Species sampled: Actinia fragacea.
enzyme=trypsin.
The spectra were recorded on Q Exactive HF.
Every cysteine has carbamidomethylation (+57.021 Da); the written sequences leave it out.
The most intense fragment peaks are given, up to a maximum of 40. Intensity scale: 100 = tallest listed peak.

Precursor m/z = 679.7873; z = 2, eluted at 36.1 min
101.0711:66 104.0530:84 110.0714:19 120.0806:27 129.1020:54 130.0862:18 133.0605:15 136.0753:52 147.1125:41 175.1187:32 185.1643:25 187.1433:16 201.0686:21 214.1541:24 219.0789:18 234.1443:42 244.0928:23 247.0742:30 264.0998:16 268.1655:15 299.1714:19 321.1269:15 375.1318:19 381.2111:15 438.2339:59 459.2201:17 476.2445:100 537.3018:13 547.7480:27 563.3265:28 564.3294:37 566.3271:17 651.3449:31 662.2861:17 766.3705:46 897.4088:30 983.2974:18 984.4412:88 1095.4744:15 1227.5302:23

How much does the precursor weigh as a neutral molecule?
Using (m/z − 1.00728) × 2, the mass is 1357.560 Da.

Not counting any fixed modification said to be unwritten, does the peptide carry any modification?
Negative.

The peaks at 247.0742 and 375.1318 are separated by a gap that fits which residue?
Subtraction gives 128.0576, which matches the residue mass of glutamine (Q) (128.0586).

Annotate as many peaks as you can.
  147.1125 y1 +K
  234.1443 y2 +S
  381.2111 y3 +F
  438.2339 y4 +G
  537.3018 y5 +V
  651.3449 y6 +N
  766.3705 y7 +D
  897.4088 y8 +M
  984.4412 y9 +S
  1227.5302 y11 +DQ
  247.0742 b2 +MD
  375.1318 b3 +Q
  129.1020 y1-H2O
  130.0862 y1-NH3
  1095.4744 y10-NH3
  547.7480 y10-H2O++
  219.0789 a2
  244.0928 DQ internal
  101.0711 immonium Q
  104.0530 immonium M
  120.0806 immonium F

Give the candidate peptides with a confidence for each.
  MDQSMDNVGFSK [near certain]

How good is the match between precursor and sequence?
Theoretical m/z = 679.7894, thus error = -3.1 ppm.

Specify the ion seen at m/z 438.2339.
It is y4 at m/z 438.2339: the last 4 residues (GFSK), charge 1+.

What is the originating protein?
Unconventional myosin-VI-like isoform X1 (LOC116306798, A0A6P8J413, Actinia tenebrosa), residues 295 to 306.